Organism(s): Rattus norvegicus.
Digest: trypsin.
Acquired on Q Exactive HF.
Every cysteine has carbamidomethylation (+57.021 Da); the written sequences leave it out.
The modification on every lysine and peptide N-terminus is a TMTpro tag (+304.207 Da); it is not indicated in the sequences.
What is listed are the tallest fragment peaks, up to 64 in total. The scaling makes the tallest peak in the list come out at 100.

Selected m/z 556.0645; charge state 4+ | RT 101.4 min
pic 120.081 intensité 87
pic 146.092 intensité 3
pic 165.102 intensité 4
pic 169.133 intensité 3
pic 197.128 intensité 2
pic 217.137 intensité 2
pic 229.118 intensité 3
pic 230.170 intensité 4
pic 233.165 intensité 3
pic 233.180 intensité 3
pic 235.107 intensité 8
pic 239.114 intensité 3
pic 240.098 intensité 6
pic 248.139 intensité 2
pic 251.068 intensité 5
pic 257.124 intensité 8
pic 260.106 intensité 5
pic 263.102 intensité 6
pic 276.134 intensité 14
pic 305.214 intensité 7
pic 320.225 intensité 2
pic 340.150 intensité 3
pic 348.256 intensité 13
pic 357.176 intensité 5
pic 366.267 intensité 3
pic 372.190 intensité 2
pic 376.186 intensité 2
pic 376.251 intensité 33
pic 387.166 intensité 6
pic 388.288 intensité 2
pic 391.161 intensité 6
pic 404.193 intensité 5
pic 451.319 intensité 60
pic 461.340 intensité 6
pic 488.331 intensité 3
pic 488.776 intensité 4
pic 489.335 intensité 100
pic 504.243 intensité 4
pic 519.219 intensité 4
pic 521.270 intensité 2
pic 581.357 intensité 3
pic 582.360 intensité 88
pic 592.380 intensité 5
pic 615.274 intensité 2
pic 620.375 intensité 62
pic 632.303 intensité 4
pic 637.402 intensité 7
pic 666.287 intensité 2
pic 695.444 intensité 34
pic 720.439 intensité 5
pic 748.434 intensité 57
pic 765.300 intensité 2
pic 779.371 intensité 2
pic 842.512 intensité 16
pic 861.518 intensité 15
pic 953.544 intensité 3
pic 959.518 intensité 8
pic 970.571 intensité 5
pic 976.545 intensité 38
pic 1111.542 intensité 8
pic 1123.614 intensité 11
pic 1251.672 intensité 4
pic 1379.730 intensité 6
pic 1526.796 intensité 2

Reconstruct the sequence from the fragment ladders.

Neutral mass 2220.229 Da (precursor m/z 556.0645, 4+).

y-ion series, C-terminus onward, starting at 19.018 (water plus a proton):
y1 451.319: +432.301 = K(+304.21)
y2 582.360: +131.041 = M
y3 695.444: +113.084 = L/I
y4 842.512: +147.068 = F
y5 970.571: +128.059 = Q
Remainder from the last y ion to MH+: 1250.67 = an unread stretch

b fragments, read from the N-terminus, starting with one proton (1.007):
b1 376.251: +375.244 = A with the terminal +304.21
b2 489.335: +113.084 = L/I
b3 620.375: +131.040 = M
b4 748.434: +128.059 = Q
b5 861.518: +113.084 = L/I
b6 976.545: +115.027 = D
b7 1123.614: +147.069 = F
b8 1251.672: +128.058 = Q
b9 1379.730: +128.058 = Q
b10 1526.796: +147.066 = F
Last b ion to MH+ minus water: 676.43 = an unread stretch

The peptide that matches is ALMQLDFQQFLMK, with a calculated mass of 2220.230 Da. The ladders do not distinguish L from I.

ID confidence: 99%
Labelled peaks: 120.081 [imm F]; 229.118 [int(LD)]; 235.107 [int(DF-28)]; 248.139 [int(FQ-28)]; 257.124 [int(QQ)]; 260.106 [int(MQ)]; 263.102 [int(DF)]; 276.134 [int(FQ)]; 305.214 [intact tag]; 348.256 [a1]; 357.176 [int(QLD)]; 376.186 [int(LDF)]; 376.251 [b1]; 391.161 [int(DFQ)]; 404.193 [int(FQQ)]; 451.319 [y1]; 461.340 [a2]; 489.335 [b2]; 504.243 [int(QLDF)]; 519.219 [int(DFQQ)]; 582.360 [y2]; 592.380 [a3]; 620.375 [b3]; 695.444 [y3]; 720.439 [a4]; 748.434 [b4]; 842.512 [y4]; 861.518 [b5]; 953.544 [y5-17]; 959.518 [b6-17]; 970.571 [y5]; 976.545 [b6]; 1123.614 [b7]; 1251.672 [b8]; 1379.730 [b9]; 1526.796 [b10]